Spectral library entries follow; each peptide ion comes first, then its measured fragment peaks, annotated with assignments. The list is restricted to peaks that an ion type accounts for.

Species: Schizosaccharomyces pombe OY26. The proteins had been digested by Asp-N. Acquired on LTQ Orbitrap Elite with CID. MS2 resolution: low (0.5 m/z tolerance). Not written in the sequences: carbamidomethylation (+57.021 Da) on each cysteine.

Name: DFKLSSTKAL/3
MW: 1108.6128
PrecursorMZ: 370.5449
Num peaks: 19
235.06 47 a2
260.16 15 y5++
263.04 17 b2
287.23 14 b5-H2O++
296.17 12 b5++
303.65 5 y6++
331.24 11 y3
373.14 4 b3-H2O
391.17 4 b3
415.27 9 y4-NH3 or y8-H2O++
424.39 100 y8++
432.26 17 y4
433.31 4 y4 M+1
504.24 13 b4
505.38 3 b4 M+1
519.31 23 y5
520.34 5 y5 M+1
591.28 6 b5
606.29 3 y6
P(correct): 99%

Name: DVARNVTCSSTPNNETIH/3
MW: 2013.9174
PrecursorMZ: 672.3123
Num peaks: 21
412.88 42 y7++
458.97 11 b8++
502.46 33 b9++
536.98 16 b10-H2O++
546.16 11 b10++
556.37 7 b5
587.56 70 b11-H2O++
596.24 10 b11++ or y5-NH3
613.37 10 y5
630.67 13 y11++
727.27 8 y6
756.46 16 b7
823.38 6 b15++
824.42 100 y7
825.40 30 y7 M+1
916.55 8 b8
925.47 15 y8
1003.48 26 b9
1004.51 14 b9 M+1
1191.58 13 b11
1192.57 6 b11 M+1
P(correct): 99%

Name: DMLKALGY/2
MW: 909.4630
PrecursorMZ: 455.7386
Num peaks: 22
135.95 4 immonium Y
182.02 10 y1
219.00 33 a2
229.04 2 b2-H2O
239.04 18 y2
247.02 37 b2
342.15 5 b3-H2O
352.14 4 y3
360.16 10 b3
361.05 2 b3 M+1
423.49 11 y4
551.34 44 y5
552.36 10 y5 M+1
559.37 4 b5
654.33 5 b6-H2O
664.42 100 y6
665.40 24 y6 M+1
672.39 29 b6
673.40 7 b6 M+1
711.34 4 b7-H2O
729.37 13 b7
730.53 4 b7 M+1
P(correct): 99%

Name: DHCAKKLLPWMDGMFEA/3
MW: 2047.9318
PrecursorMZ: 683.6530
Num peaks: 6
483.74 9 b8++
654.16 53 b16+++
748.54 16 b12++
842.61 71 b14++
916.15 100 b15++
980.67 46 b16++
P(correct): 98%